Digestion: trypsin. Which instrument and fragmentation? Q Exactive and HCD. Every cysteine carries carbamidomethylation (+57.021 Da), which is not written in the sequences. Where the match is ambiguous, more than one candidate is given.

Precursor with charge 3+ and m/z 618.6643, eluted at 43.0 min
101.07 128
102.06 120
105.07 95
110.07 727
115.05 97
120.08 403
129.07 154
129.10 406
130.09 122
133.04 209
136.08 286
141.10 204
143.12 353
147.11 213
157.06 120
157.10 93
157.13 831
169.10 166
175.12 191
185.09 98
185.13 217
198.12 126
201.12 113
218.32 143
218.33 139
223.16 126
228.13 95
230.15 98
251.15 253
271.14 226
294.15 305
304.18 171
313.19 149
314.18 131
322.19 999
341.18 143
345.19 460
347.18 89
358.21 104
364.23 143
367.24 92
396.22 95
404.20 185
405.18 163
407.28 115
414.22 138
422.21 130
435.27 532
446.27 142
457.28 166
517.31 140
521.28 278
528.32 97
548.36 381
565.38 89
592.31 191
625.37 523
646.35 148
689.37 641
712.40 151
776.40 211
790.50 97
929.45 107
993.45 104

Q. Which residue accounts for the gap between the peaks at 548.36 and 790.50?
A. They sit 242.14 apart, and that matches lysine (K) with a diglycine remnant of ubiquitin (residue mass 242.14).

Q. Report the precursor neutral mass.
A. Multiplying (m/z − 1.00728) by 3 gives a neutral mass of 1852.971 Da.

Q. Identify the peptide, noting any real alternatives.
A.
  ALHLLK[+114.0429]AGCSPAVQM[+15.9949]K, 99%

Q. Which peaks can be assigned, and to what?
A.
m/z 101.07: Imm-Q
m/z 110.07: Imm-H
m/z 129.07: internal AG
m/z 129.10: y1-H2O+
m/z 130.09: y1-NH3+
m/z 133.04: Imm-C(cam)
m/z 141.10: internal PA-CO
m/z 147.11: y1+
m/z 157.10: internal SP-CO
m/z 157.13: a2+
m/z 169.10: internal PA
m/z 185.09: internal SP
m/z 185.13: b2+
m/z 223.16: internal LH-CO
m/z 228.13: internal VQ
m/z 230.15: y2-CH4SO+
m/z 251.15: internal LH
m/z 294.15: y2+
m/z 304.18: b3-H2O+
m/z 313.19: y6-CH4SO++
m/z 314.18: internal K[+114.0429]A
m/z 322.19: b3+
m/z 345.19: y6++
m/z 358.21: y3-CH4SO+
m/z 364.23: internal LHL
m/z 396.22: internal PAVQ
m/z 404.20: y3-H2O+
m/z 405.18: y3-NH3+
m/z 407.28: a4+
m/z 422.21: y3+
m/z 435.27: b4+
m/z 457.28: y4-CH4SO+
m/z 521.28: y4+
m/z 528.32: y5-CH4SO+
m/z 548.36: b5+
m/z 592.31: y5+
m/z 625.37: y6-CH4SO+
m/z 689.37: y6+
m/z 712.40: y7-CH4SO+
m/z 776.40: y7+
m/z 790.50: b6+
m/z 929.45: y9-CH4SO+
m/z 993.45: y9+

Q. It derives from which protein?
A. E3 SUMO-protein ligase PIAS1 (PIAS1, O75925), residues 41 to 56.

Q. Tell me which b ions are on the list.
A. b2, b3, b4, b5 and b6.

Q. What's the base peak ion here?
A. Ion b3+ is the peak at m/z 322.19: the first 3 residues (ALH), charge 1+.